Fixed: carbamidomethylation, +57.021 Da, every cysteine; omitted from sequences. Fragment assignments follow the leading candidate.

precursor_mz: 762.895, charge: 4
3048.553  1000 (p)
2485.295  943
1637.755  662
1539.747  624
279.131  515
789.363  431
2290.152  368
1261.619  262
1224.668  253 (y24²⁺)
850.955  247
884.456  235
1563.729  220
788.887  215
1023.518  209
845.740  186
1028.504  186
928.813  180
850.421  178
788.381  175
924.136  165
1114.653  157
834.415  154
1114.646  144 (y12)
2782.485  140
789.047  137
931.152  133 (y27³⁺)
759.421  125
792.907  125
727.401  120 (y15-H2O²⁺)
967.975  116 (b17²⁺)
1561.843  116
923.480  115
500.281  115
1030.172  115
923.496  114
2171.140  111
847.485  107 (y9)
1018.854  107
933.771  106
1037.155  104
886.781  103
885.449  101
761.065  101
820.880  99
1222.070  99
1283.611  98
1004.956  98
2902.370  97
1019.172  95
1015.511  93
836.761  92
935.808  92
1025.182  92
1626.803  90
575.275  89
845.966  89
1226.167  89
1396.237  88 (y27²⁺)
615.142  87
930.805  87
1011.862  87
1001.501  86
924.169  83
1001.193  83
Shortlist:
- EQDLDPVSTAVHWVTQQPGITSAIIGASK (about even)
Neutral mass: 3047.551 Da

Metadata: The sample was taken from Cuniculiplasma divulgatum. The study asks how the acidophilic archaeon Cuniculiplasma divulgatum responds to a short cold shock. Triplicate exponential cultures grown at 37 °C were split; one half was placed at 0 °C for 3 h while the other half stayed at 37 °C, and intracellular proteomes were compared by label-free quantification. Sample conditions: strain: S5 (JCM 30642T); material: cells; medium: modified DSMZ medium 88. Enzyme: trypsin.